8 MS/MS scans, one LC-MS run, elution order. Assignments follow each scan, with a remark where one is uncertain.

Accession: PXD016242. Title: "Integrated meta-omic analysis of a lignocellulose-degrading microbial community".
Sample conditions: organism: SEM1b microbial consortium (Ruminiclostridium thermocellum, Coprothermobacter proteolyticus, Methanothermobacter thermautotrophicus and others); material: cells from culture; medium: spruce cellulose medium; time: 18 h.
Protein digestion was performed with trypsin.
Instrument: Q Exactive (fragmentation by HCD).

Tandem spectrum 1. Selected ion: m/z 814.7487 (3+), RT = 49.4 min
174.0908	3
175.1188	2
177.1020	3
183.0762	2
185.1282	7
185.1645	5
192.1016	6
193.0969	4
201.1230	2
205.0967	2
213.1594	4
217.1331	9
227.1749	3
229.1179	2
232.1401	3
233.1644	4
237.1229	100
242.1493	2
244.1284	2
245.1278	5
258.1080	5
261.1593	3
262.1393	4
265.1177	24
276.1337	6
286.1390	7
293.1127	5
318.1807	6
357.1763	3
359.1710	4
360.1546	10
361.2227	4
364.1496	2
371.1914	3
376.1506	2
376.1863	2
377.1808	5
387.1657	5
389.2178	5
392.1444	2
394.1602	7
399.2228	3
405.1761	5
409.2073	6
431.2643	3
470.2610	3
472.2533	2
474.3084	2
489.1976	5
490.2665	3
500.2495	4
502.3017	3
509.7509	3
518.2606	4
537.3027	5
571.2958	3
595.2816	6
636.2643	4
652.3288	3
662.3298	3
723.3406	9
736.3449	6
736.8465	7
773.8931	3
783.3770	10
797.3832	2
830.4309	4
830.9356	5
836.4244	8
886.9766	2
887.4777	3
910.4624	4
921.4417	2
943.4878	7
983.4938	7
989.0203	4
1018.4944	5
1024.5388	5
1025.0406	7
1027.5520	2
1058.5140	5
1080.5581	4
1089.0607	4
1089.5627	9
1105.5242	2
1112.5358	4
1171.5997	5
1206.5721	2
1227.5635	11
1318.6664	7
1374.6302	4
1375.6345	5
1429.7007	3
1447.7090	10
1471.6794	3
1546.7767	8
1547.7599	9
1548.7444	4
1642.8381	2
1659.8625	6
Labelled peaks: 262.1393 = y2 +DK; 409.2073 = y3 +F; 537.3027 = y4 +K; 652.3288 = y5 +D; 943.4878 = y7 +KY; 1058.5140 = y8 +D; 1171.5997 = y9 +L; 1318.6664 = y10 +F; 1447.7090 = y11 +E; 1546.7767 = y12 +V; 773.8931 = y12^2+; 1659.8625 = y13 +L; 830.4309 = y13^2+; 886.9766 = y14^2+ +I; 989.0203 = y16^2+ +GF; 1024.5388 = y17^2+ +A; 1089.0607 = y18^2+ +E; 265.1177 = b2 +TY; 394.1602 = b3 +E; 244.1284 = y2-18; 797.3832 = y6-18; 1429.7007 = y11-18; 1642.8381 = y13-17; 376.1506 = b3-18; 237.1229 = a2; 177.1020 = int GF-28; 185.1645 = int LV-28; 201.1230 = int VE-28; 205.0967 = int GF; 213.1594 = int LV; 227.1749 = int IL; 229.1179 = int VE; 233.1644 = int FI-28; 258.1080 = int EAG; 261.1593 = int FI; 276.1337 = int AGF; 293.1127 = int YE; 318.1807 = int GFI; 364.1496 = int YEA; 376.1863 = int VEF; 389.2178 = int AGFI; 405.1761 = int EAGF; 431.2643 = int GFIL; 830.9356 = y13^2+ 13C; 887.4777 = y14^2+ 13C; 1025.0406 = y17^2+ 13C; 1089.5627 = y18^2+ 13C
Putative peptide: TYEAGFILVEFLDKYDKFDK as its M+1 isotope
Confidence: 99%
Other candidates: none in contention
Theoretical neutral mass: 2440.2202 Da | Explained intensity: 57% | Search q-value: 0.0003 | Order not fixed by the main ion series: T1-Y2, G5-F6, K14-Y15, D19-K20

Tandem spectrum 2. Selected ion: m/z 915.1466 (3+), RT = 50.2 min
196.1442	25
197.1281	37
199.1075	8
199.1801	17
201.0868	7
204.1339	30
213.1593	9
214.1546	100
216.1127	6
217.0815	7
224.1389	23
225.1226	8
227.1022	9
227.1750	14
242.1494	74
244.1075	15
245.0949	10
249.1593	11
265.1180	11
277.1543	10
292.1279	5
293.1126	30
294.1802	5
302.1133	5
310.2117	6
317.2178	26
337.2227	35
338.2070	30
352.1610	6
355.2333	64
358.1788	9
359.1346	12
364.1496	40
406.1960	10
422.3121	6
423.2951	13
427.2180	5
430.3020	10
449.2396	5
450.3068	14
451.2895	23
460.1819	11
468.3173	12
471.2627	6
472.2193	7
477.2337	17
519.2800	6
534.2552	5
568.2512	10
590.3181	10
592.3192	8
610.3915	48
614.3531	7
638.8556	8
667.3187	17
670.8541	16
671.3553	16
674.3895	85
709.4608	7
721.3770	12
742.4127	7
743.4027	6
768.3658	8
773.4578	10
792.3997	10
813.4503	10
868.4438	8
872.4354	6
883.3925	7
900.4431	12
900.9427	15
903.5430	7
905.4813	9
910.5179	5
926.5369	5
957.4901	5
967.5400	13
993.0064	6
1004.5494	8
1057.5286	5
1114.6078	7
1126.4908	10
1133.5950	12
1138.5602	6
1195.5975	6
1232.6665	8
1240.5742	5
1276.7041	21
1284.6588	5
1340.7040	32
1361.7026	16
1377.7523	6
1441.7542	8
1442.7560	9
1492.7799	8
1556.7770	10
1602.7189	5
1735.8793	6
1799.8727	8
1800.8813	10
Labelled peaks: 204.1339 = y2 +GK; 317.2178 = y3 +L; 430.3020 = y4 +I; 242.1494 = b2 +QI; 355.2333 = b3 +L; 468.3173 = b4 +I; 224.1389 = b2-18; 225.1226 = b2-17; 337.2227 = b3-18; 338.2070 = b3-17; 450.3068 = b4-18; 451.2895 = b4-17; 614.3531 = b5-17; 742.4127 = b6-18; 743.4027 = b6-17; 813.4503 = b7-18; 926.5369 = b8-18; 214.1546 = a2; 364.1496 = int YEA; 406.1960 = int IYE; 477.2337 = int IYEA; 519.2800 = int LIYE; 568.2512 = int PEFGH; 667.3187 = int PEFGHV
Putative peptide: QILIYEALGWETPEFGHVPMILGK as its M+2 isotope
Confidence: 90%
Other candidates: none in contention
Theoretical neutral mass: 2740.4298 Da | Explained intensity: 40% | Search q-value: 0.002 | Order not fixed by the main ion series: Q1-I2, Y5-M20, G23-K24

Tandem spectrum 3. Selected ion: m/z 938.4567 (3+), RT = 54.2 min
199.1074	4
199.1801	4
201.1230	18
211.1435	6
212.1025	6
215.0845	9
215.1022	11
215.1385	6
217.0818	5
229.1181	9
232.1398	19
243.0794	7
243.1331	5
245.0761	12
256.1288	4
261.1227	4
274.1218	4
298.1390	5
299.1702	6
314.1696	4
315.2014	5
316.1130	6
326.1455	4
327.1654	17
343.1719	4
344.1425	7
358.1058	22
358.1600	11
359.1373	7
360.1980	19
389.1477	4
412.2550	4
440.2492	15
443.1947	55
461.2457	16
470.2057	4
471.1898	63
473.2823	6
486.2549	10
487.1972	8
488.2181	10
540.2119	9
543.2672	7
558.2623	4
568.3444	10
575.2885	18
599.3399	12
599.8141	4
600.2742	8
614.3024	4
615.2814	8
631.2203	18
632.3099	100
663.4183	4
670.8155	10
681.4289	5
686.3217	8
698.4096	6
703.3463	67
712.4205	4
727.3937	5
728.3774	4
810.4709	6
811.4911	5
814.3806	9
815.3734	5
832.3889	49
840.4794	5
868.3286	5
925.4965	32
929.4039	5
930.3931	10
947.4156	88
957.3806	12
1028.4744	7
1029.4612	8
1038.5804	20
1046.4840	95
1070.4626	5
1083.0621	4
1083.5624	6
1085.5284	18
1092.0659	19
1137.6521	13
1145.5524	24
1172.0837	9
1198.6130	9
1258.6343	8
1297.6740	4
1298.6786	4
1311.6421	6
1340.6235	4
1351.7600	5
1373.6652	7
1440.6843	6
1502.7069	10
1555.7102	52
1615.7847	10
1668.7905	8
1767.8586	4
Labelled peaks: 232.1398 = y2 +GR; 360.1980 = y3 +Q; 461.2457 = y4 +T; 575.2885 = y5 +N; 632.3099 = y6 +G; 703.3463 = y7 +A; 832.3889 = y8 +E; 947.4156 = y9 +D; 1046.4840 = y10 +V; 1145.5524 = y11 +V; 1258.6343 = y12 +L; 1373.6652 = y13 +D; 1502.7069 = y14 +E; 1615.7847 = y15 +L; 1092.0659 = y21^2+; 1172.0837 = y22^2+ +C[Carbamidomethyl]; 243.0794 = b2 +C[Pyro-carbamidomethyl]V; 358.1058 = b3 +D; 471.1898 = b4 +I; 631.2203 = b5 +C[Carbamidomethyl]; 957.3806 = b9; 1070.4626 = b10 +L; 1311.6421 = b12 +KL; 1440.6843 = b13 +E; 1555.7102 = b14 +D; 1668.7905 = b15 +L; 1767.8586 = b16 +V; 343.1719 = y3-17; 558.2623 = y5-17; 614.3024 = y6-18; 615.2814 = y6-17; 686.3217 = y7-17; 814.3806 = y8-18; 929.4039 = y9-18; 930.3931 = y9-17; 1028.4744 = y10-18; 1029.4612 = y10-17; 1083.0621 = y21-18^2+; 1083.5624 = y21-17^2+; 868.3286 = b8-18; 215.0845 = a2; 443.1947 = a4; 199.1074 = int PT; 201.1230 = int DI-28; 215.1022 = int VD; 215.1385 = int LE-28; 217.0818 = int ED-28; 229.1181 = int DI; 243.1331 = int LE; 245.0761 = int ED; 256.1288 = int PTG; 274.1218 = int IC[Carbamidomethyl]; 314.1696 = int VVD; 316.1130 = int DEA; 327.1654 = int PTGA; 344.1425 = int VDE; 358.1600 = int LED; 359.1373 = int C[Carbamidomethyl]PT; 389.1477 = int DIC[Carbamidomethyl]; 440.2492 = int PTGAL; 486.2549 = int KLED; 488.2181 = int VDIC[Carbamidomethyl]; 568.3444 = int PTGALK
Putative peptide: C[Pyro-carbamidomethyl]VDIC[Carbamidomethyl]PTGALKLEDLVVDEAGNTQGR
Confidence: 75%
Other candidates: another sequence or form, 25%

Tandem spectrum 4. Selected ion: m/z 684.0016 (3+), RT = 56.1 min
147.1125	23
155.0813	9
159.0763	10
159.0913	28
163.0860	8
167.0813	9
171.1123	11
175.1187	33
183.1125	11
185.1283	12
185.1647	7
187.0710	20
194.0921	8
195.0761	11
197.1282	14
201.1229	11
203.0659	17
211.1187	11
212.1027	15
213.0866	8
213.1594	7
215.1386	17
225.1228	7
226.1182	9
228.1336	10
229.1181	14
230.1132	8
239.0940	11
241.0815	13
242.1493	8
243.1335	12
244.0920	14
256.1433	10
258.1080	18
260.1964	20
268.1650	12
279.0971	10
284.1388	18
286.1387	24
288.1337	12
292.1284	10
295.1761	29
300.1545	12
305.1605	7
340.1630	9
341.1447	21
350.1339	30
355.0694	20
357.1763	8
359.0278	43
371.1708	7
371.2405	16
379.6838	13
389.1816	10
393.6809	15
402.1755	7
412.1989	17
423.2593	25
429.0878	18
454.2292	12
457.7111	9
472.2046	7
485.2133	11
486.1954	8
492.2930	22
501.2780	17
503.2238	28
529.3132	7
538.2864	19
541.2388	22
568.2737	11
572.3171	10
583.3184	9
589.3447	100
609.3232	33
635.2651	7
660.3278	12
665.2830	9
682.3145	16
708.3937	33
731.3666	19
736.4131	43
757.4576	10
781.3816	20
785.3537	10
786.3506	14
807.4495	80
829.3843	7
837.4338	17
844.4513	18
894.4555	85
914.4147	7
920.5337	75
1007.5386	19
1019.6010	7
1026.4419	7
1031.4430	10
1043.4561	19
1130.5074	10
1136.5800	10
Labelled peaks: 147.1125 = y1 +K; 260.1964 = y2 +L; 423.2593 = y3 +Y; 538.2864 = y4 +D; 609.3232 = y5 +A; 708.3937 = y6 +V; 837.4338 = y7 +E; 894.4555 = y8 +G; 1007.5386 = y9 +L; 1136.5800 = y10 +E; 212.1027 = b2 +NP; 402.1755 = b3 +W[Trp->Kynurenin]; 503.2238 = b4 +T; 786.3506 = b6 +PW; 914.4147 = b7 +Q; 1043.4561 = b8 +E; 194.0921 = b2-18; 195.0761 = b2-17; 485.2133 = b4-18; 486.1954 = b4-17; 286.1387 = int GEV; 300.1545 = int ELG; 350.1339 = int ADY; 357.1763 = int GEVA; 371.1708 = int PW[Trp->Kynurenin]T-18; 389.1816 = int PW[Trp->Kynurenin]T; 412.1989 = int PWQ; 541.2388 = int PWQE; 159.0913 = immonium W
Putative peptide: NPW[Trp->Kynurenin]TPWQELGEVADYLK
Confidence: 90%
Other candidates: none in contention
Theoretical neutral mass: 2048.9844 Da | Explained intensity: 33% | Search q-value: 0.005 | Order not fixed by the main ion series: N1-P2, P5-W6

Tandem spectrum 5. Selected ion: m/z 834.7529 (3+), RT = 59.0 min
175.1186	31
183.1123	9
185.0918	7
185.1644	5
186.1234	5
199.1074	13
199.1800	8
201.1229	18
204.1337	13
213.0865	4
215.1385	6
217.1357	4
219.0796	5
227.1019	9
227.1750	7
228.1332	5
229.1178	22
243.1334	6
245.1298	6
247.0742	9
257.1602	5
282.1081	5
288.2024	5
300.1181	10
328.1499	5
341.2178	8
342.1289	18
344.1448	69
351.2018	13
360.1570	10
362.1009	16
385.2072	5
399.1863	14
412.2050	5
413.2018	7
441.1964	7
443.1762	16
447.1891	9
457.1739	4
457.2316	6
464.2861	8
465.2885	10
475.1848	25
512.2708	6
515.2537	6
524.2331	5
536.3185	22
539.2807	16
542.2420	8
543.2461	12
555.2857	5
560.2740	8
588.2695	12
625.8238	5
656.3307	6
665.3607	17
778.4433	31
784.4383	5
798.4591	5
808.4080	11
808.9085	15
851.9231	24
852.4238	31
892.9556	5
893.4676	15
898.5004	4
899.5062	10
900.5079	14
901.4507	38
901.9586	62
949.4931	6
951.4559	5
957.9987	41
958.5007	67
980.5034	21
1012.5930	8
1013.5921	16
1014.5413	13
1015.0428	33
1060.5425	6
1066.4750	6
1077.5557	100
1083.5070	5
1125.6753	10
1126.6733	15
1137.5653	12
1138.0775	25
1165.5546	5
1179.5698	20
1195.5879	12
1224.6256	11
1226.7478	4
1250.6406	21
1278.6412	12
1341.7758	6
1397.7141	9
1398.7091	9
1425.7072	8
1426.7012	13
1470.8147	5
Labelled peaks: none made
Putative peptide: none found

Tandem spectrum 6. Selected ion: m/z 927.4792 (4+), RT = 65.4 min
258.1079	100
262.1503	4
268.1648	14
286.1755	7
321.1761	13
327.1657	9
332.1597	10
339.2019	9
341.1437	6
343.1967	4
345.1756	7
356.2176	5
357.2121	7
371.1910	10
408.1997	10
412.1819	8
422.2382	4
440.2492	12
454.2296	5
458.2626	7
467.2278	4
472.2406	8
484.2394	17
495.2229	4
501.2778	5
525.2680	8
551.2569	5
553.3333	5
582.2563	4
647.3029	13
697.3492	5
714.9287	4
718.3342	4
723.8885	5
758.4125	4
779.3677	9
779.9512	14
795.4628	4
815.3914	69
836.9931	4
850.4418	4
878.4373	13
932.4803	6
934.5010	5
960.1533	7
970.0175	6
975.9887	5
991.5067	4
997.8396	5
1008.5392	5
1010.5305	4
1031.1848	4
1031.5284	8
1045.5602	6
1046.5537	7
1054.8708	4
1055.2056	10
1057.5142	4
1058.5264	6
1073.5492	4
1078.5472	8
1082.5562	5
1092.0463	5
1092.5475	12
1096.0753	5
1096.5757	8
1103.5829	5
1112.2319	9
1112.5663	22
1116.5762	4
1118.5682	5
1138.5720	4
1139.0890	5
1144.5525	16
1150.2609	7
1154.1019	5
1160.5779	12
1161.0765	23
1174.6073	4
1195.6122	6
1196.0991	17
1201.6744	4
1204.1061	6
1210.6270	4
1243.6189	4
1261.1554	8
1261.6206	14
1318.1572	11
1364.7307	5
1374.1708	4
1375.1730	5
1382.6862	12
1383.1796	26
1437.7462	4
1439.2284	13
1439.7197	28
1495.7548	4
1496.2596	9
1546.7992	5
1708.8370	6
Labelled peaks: 321.1761 = y3 +SSK; 484.2394 = y4 +Y; 647.3029 = y5 +Y; 718.3342 = y6 +A; 815.3914 = y7 +P; 408.1997 = y7^2+; 1057.5142 = y9 +EL; 1144.5525 = y10 +S; 1243.6189 = y11 +V; 970.0175 = y17^2+; 1092.0463 = y19^2+ +ED; 1160.5779 = y20^2+ +H; 1196.0991 = y21^2+ +A; 1261.6206 = y22^2+ +M; 1318.1572 = y23^2+ +I; 1382.6862 = y24^2+ +E; 1439.2284 = y25^2+ +L; 1495.7548 = y26^2+ +I; 1031.1848 = y27^3+ +T; 1054.8708 = y28^3+ +A; 1078.5472 = y29^3+ +A; 1112.2319 = y30^3+ +T; 258.1079 = b3 +DAA; 371.1910 = b4 +L; 472.2406 = b5 +T; 1374.1708 = y24-17^2+; 454.2296 = b5-18; 525.2680 = b6-18; 697.3492 = b8-18; 1058.5264 = b20-17^2+; 343.1967 = a4; 268.1648 = int ALT-18; 286.1755 = int ALT; 332.1597 = int PAY; 345.1756 = int TAAT; 356.2176 = int ILE; 357.2121 = int AALT; 495.2229 = int PAYY; 582.2563 = int PAYYS; 1031.5284 = y27^3+ 13C; 1055.2056 = y28^3+ 13C; 1092.5475 = y19^2+ 13C; 1112.5663 = y30^3+ 13C; 1161.0765 = y20^2+ 13C; 1383.1796 = y24^2+ 13C; 1439.7197 = y25^2+ 13C; 1496.2596 = y26^2+ 13C
Putative peptide: DAALTAATILEIMAHEDRPLSELVSELPAYYSSK as its M+2 isotope
Confidence: 99%
Other candidates: none in contention
Theoretical neutral mass: 3703.8655 Da | Explained intensity: 67% | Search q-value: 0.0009 | Order not fixed by the main ion series: D1-A3, E16-D17, R18-L23, E26-L27, S32-K34

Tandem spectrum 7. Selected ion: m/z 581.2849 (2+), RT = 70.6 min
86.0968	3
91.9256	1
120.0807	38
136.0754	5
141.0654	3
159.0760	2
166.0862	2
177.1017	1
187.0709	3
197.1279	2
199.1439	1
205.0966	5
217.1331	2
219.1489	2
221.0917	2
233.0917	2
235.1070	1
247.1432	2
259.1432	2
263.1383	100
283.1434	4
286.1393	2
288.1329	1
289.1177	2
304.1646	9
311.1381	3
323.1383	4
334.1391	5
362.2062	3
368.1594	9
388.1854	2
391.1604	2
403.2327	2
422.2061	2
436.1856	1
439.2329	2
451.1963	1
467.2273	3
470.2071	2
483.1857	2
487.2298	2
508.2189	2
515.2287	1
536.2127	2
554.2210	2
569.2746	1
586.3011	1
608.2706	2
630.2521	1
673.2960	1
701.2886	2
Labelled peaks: 166.0862 = y1 +F; 263.1383 = y2 +P; 362.2062 = y3 +V; 187.0709 = b2 +AD; 334.1391 = b3 +F; 554.2210 = b5 +YG; 701.2886 = b6 +F; 536.2127 = b5-18; 159.0760 = a2; 673.2960 = a6; 177.1017 = int GF-28; 197.1279 = int VP; 199.1439 = int VV; 205.0966 = int GF; 219.1489 = int FV-28; 221.0917 = int YG; 247.1432 = int FV; 283.1434 = int FY-28; 304.1646 = int GFV; 311.1381 = int FY; 368.1594 = int FYG; 403.2327 = int GFVV; 467.2273 = int YGFV; 483.1857 = int DFYG; 515.2287 = int FYGF; 120.0807 = immonium F; 136.0754 = immonium Y
Putative peptide: ADFYGFVVPF
Confidence: 99%
Other candidates: none in contention
Theoretical neutral mass: 1160.5542 Da | Explained intensity: 83% | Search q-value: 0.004 | Order not fixed by the main ion series: A1-D2, Y4-G5

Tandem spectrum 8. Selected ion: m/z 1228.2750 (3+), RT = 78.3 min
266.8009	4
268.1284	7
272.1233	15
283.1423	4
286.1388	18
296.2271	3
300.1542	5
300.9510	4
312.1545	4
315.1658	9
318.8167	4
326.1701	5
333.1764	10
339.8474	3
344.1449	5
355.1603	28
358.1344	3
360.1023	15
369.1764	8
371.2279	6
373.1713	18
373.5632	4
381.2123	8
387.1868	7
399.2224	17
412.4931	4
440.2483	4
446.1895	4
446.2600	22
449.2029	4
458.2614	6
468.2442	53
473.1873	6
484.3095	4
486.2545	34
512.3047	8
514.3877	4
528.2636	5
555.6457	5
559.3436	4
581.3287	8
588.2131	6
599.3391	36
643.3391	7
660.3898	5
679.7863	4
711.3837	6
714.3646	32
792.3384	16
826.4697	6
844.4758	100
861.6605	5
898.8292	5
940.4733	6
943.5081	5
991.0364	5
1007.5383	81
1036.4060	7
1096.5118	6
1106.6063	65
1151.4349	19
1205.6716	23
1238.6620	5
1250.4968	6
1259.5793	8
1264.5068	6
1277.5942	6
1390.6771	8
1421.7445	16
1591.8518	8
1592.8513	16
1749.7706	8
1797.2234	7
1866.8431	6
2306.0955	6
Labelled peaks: 333.1764 = y3 +EGK; 446.2600 = y4 +I; 559.3436 = y5 +I; 660.3898 = y6 +T; 844.4758 = y8 +PS; 1007.5383 = y9 +Y; 1106.6063 = y10 +V; 1205.6716 = y11 +V; 1421.7445 = y13 +DT; 711.3837 = y13^2+; 1591.8518 = y15 +GI; 272.1233 = b3 +N[Deamidated]GV; 373.1713 = b4 +T; 486.2545 = b5 +I; 599.3391 = b6 +I; 714.3646 = b7 +D; 1277.5942 = b12; 1390.6771 = b13 +I; 1749.7706 = b16 +DED; 315.1658 = y3-18; 826.4697 = y8-18; 355.1603 = b4-18; 468.2442 = b5-18; 581.3287 = b6-18; 1096.5118 = b11-18; 1259.5793 = b12-18; 458.2614 = a5; 286.1388 = int GID; 300.1542 = int EIG; 326.1701 = int IDP; 344.1449 = int EDV; 360.1023 = int DED; 371.2279 = int GVTI; 387.1868 = int GIDT; 399.2224 = int VEIG; 449.2029 = int YPST; 473.1873 = int IDED; 512.3047 = int PSTII; 1592.8513 = y15 13C
Putative peptide: N[Deamidated]GVTIIDPDSTYIDEDVEIGIDTVVYPSTIIEGK as its M+1 isotope
Confidence: 90%
Other candidates: none in contention
Theoretical neutral mass: 3680.8084 Da | Explained intensity: 78% | Order not fixed by the main ion series: N1-V3, P8-Y12, D14-D16, V17-I19, G20-I21, D22-T23, P27-S28, E32-K34